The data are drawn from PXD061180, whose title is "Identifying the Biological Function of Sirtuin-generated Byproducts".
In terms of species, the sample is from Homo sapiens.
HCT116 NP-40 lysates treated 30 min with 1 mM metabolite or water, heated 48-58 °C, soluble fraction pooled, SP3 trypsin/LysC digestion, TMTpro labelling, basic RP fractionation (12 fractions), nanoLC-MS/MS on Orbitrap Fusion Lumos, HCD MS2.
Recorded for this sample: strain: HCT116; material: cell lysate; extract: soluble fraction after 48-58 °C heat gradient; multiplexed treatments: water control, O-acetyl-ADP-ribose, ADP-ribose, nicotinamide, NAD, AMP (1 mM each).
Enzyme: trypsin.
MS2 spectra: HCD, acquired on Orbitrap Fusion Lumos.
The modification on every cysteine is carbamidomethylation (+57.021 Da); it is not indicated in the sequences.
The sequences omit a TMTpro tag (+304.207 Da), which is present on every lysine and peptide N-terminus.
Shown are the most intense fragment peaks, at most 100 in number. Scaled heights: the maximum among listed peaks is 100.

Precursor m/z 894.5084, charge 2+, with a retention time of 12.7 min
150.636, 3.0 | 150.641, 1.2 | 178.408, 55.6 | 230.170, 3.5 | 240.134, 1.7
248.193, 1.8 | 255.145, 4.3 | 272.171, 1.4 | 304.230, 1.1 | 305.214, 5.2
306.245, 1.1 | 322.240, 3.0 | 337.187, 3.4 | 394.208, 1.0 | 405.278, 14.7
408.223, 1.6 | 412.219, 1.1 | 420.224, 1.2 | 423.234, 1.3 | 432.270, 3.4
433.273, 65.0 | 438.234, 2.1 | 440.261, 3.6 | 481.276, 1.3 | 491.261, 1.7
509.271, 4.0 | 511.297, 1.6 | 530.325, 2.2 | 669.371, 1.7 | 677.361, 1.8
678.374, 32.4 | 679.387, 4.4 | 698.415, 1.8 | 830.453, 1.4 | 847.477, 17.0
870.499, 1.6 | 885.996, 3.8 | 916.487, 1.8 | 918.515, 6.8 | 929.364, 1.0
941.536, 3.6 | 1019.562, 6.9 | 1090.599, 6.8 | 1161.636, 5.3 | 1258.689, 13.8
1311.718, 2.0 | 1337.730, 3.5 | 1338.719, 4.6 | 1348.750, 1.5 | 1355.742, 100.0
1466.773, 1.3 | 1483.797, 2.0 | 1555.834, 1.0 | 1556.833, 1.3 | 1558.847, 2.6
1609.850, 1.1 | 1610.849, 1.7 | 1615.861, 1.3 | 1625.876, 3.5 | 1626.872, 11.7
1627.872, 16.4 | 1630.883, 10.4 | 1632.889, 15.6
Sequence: QPPAATAPAPAAPAPR
How sure: 99%
Next best: nothing close
Precursor mass error: +0.4 ppm | Protein: Mastermind-like protein 1 (MAML1, Q92585) | Order taken from the database: P8-A9, P10-A11, P13-A14, P15-R16
Fragment annotation: {"internal-PAA": 240.134, "y2-NH3": 255.145, "y2": 272.171, "tag ion": 305.214, "internal-PPAA": 337.187, "a1": 405.278, "internal-PAPAA": 408.223, "internal-PAATA": 412.219, "y4-NH3": 423.234, "b1": 433.273, "internal-PPAAT": 438.234, "y4": 440.261, "internal-PPAATA": 509.271, "y5": 511.297, "b2": 530.325, "y15-H2O++": 669.371, "y15++": 678.374, "y7": 679.387, "b4": 698.415, "y9-NH3": 830.453, "y9": 847.477, "b6": 870.499, "precursor-NH3++": 885.996, "y10": 918.515, "b7": 941.536, "y11": 1019.562, "y12": 1090.599, "y13": 1161.636, "y14": 1258.689, "y15-H2O": 1337.730, "y15-NH3": 1338.719, "b12": 1348.750, "y15": 1355.742}